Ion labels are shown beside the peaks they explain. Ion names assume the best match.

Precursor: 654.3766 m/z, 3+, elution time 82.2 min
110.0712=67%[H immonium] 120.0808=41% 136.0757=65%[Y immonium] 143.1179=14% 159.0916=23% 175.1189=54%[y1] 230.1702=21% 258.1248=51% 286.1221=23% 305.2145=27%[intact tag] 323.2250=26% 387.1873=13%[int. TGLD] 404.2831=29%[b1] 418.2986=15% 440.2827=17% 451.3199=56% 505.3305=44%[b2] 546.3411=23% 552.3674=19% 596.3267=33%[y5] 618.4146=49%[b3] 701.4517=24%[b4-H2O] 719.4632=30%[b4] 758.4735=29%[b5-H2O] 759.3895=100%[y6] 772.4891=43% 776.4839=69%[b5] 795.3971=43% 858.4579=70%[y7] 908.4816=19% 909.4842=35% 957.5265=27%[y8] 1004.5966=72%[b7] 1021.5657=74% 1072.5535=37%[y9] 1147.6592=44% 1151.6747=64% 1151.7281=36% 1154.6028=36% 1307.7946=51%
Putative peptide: (+304.21)-VTLTGLDVVYNAVHR
How sure: 0.99
PTMs: a TMTpro tag on the N-terminus
Monoisotopic mass: 1960.1067 Da
Mass error: +0.7 ppm
Matched intensity: 52%
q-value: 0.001
Protein's organism: Rattus norvegicus
Precursor neutral mass: 1960.108 Da
Peptide ends: one end was not made by the enzyme
Residues whose order the peaks leave open: N11-H14

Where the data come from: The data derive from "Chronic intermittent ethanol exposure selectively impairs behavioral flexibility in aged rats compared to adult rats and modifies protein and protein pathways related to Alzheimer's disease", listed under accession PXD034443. The sample comes from Rattus norvegicus. Sample details: material: hippocampus; time: young adult (8 weeks old at start); tmt mix: ethanol gavage and water gavage rats; fraction: 14. Digested with trypsin. The mass spectrometer used for acquisition was Q Exactive HF.